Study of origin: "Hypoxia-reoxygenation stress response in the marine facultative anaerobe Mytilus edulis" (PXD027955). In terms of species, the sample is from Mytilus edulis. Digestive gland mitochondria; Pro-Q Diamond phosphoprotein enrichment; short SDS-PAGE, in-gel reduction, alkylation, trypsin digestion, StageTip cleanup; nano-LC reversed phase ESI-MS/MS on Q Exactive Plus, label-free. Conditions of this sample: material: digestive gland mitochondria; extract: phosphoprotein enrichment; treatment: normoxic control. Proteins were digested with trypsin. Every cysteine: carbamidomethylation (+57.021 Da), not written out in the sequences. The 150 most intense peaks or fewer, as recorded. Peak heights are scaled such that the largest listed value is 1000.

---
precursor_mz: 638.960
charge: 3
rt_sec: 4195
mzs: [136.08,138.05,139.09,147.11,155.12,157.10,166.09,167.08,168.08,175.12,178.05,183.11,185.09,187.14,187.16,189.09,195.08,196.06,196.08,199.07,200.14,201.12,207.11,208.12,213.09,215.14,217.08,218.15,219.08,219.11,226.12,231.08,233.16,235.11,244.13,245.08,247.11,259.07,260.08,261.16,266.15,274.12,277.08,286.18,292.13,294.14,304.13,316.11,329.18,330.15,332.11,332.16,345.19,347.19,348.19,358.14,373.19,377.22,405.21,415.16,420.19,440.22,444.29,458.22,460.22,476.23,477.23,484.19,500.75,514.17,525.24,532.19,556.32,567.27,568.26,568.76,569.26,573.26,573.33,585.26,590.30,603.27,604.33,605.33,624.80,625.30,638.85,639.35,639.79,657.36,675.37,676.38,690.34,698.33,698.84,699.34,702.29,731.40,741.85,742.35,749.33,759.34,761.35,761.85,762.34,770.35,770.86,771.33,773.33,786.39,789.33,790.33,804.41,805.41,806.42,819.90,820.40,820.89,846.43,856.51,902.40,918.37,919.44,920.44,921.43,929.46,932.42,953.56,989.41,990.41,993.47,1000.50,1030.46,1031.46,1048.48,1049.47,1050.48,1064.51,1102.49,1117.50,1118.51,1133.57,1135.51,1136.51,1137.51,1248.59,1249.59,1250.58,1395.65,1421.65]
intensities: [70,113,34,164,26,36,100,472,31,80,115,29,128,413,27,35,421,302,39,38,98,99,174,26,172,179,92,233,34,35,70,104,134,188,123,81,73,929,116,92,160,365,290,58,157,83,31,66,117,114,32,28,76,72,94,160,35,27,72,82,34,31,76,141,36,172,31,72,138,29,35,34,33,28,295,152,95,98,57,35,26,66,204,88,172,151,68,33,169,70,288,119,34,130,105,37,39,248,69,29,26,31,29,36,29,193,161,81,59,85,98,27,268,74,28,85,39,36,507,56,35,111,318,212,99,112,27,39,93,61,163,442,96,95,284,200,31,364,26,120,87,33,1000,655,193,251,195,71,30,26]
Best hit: EM(ox)VGSFLSEDEAKEEAK
ID confidence: 0.99
Runners-up: none close
Modified residues: oxidation on M2; Formula: C80H127N19O33S; Calculated monoisotopic mass: 1913.8564 Da; Cleavages seen: 15 of 16; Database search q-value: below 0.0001; Precursor neutral mass: 1913.858 Da; Order not shown by the fragments: E1-M2
Peak annotations: y10 at 1135.51; b2-H2O at 259.07; y10 isotope at 1136.51; GSF-H2O internal at 274.12; y8 at 919.44; y10++ at 568.26; b2 at 277.08; y6 at 675.37; y9 at 1048.48; y7 at 804.41; y11 at 1248.59; y2 at 218.15; y8 isotope at 920.44; y5 at 604.33; y9 isotope at 1049.47; y11 isotope at 1249.59; y10 2nd isotope at 1137.51; y14++ at 770.35; SF internal at 235.11; SF-CO internal at 207.11; b2-CH4SO at 213.09; y4 at 476.23; y11++ at 624.80; y1 at 147.11; b3-H2O at 358.14; GSF internal at 292.13; y10++ isotope at 568.76; y11++ isotope at 625.30; y4-H2O at 458.22; FL-CO internal at 233.16; y12++ at 698.33; VGS internal at 244.13; y10-H2O at 1117.50; y6 isotope at 676.38; y3-H2O at 329.18; b2-H2O isotope at 260.08; y12++ isotope at 698.84; y2-NH3 at 201.12; y2-H2O at 200.14; y9-H2O at 1030.46; y9-H2O isotope at 1031.46; SFL internal at 348.19; FL internal at 261.16; SE internal at 217.08; y5 isotope at 605.33; y10-H2O isotope at 1118.51; y15++ at 819.90; y7-H2O at 786.39; b4-H2O at 415.16; ED internal at 245.08; y7 isotope at 805.41; M(ox)V internal at 247.11; y3 at 347.19; GSFL internal at 405.21; y11 2nd isotope at 1250.58; y6-H2O at 657.36; VGS-H2O internal at 226.12; y13++ at 741.85; DEA internal at 316.11; b6-CH4SO at 603.27; y15++ isotope at 820.40; SE-H2O internal at 199.07; y12++ 2nd isotope at 699.34; VG internal at 157.10; y8++ at 460.22; y15++ 2nd isotope at 820.89; y14-NH3++ at 761.85; SE-CO internal at 189.09; M(ox)V-CO internal at 219.11; y8-NH3 at 902.40; SED internal at 332.11; FLSE internal at 477.23; y9 2nd isotope at 1050.48; M(ox)VG internal at 304.13; y12 at 1395.65; y13++ isotope at 742.35; b7-H2O at 762.34; y14-H2O++ at 761.35; y7 2nd isotope at 806.42; SF-CO internal isotope at 208.12